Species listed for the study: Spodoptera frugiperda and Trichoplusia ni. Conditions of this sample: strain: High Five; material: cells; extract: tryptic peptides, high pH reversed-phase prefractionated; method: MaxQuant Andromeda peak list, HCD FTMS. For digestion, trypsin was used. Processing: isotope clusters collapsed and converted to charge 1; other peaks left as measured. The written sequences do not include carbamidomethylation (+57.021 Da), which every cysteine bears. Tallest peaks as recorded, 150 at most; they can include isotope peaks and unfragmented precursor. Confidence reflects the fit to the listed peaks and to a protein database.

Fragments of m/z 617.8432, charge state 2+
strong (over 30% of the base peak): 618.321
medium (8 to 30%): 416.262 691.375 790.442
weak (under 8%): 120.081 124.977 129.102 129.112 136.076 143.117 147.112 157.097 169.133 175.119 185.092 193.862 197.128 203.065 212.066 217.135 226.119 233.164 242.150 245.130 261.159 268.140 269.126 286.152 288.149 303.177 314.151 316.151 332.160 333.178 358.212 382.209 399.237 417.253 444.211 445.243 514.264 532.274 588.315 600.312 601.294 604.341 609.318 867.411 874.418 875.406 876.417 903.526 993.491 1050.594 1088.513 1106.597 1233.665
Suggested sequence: SPFLVSQTSLR
Est. probability: 0.99
Modifications: none; Monoisotopic mass: 1233.6717 Da; Share of listed intensity explained: 25%; Bonds covered: 6 of 10; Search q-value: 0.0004; Order not fixed by the main ion series: S1-P2, Q7-L10
Identified fragments:
175.119  y(1)
604.341  y(5)
691.375  y(6)
790.442  y(7)
903.526  y(8)
1050.594  y(9)
185.092  b(2)
332.160  b(3)
445.243  b(4)
358.212  y(3)-NH3
314.151  b(3)-H2O
157.097  a(2)
417.253  a(4)
217.135  internal PF-CO
233.164  internal FL-CO
245.130  internal PF
261.159  internal FL
120.081  F immonium
129.112  R immonium